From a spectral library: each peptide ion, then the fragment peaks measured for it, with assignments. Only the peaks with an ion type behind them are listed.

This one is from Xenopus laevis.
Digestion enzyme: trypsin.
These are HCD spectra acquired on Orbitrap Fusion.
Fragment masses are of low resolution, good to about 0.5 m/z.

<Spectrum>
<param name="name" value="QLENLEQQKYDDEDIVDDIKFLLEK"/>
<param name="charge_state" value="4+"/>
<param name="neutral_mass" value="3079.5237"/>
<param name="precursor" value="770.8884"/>
<masses>129.1 136.0 147.1 214.2 258.1 354.1 389.2 467.2 468.2 502.3 560.6 581.2 610.4 649.1 650.3 666.9 766.7 777.3 828.6 866.2 904.0 985.9 1005.5 1049.3 1087.1 1120.6 1121.5 1219.6</masses>
<heights>454 245 208 283 164 73 133 111 123 157 154 180 198 239 107 133 999 261 173 457 209 248 141 125 149 293 145 135</heights>
<assignment>"y1-H2O" "immonium Y" "y1" "a2" "y2-H2O" "b3-NH3" "y3" "b4-H2O" "b4-NH3" "y4" "y9 2+" "b5-NH3" "y10 2+" "y5" "y5 13C" "y11 2+" "prec-H2O 4+" "y6" "y20 3+" "y21 3+" "y15 2+" "y16 2+" "y8" "y17 2+" "b18-H2O 2+" "y9" "y9 13C" "y10"</assignment>
</Spectrum>
Probability: 99%